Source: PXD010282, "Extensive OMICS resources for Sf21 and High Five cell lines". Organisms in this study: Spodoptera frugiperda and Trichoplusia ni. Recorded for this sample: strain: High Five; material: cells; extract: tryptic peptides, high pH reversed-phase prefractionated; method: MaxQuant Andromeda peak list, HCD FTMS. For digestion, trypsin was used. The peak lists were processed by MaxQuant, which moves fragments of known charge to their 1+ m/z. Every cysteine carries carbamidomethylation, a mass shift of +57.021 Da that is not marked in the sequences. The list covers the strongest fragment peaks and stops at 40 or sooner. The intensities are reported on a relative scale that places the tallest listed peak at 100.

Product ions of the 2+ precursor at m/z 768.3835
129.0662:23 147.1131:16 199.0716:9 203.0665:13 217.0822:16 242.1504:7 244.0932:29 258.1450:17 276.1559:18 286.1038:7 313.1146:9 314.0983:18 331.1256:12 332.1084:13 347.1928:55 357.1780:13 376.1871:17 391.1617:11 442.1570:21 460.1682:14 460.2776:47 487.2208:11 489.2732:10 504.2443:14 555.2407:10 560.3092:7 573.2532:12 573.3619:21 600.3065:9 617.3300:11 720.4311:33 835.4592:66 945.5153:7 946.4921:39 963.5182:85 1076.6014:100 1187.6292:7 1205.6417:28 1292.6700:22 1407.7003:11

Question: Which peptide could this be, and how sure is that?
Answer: GADSELQDFLLAEK (confidence 99%)

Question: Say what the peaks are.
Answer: y9 at 1076.6014, y8 at 963.5182, y7 at 835.4592, y3 at 347.1928, y4 at 460.2776, y8-17 at 946.4921, y6 at 720.4311, b3 at 244.0932, y10 at 1205.6417, b2 at 129.0662, y11 at 1292.6700, y5 at 573.3619, b5-18 at 442.1570, internal DSE-18 at 314.0983, y2 at 276.1559, internal DFL at 376.1871, y2-18 at 258.1450, internal SE at 217.0822, y1 at 147.1131, internal LQDF at 504.2443, b5 at 460.1682, internal LQD at 357.1780, internal DS at 203.0665, internal DSE at 332.1084, b4 at 331.1256, b6 at 573.2532, y12 at 1407.7003, internal QDF at 391.1617, b6-18 at 555.2407, internal DFLL at 489.2732, b4-18 at 313.1146, internal SE-18 at 199.0716, internal LQ at 242.1504, y10-18 at 1187.6292

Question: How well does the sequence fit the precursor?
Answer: m/z calculated: 768.3830. Resulting error: +0.6 ppm.

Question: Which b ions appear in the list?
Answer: b2, b3, b4, b5 and b6.

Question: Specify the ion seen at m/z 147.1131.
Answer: The ion y1 accounts for m/z 147.1131: the last residue (K), charge 1+.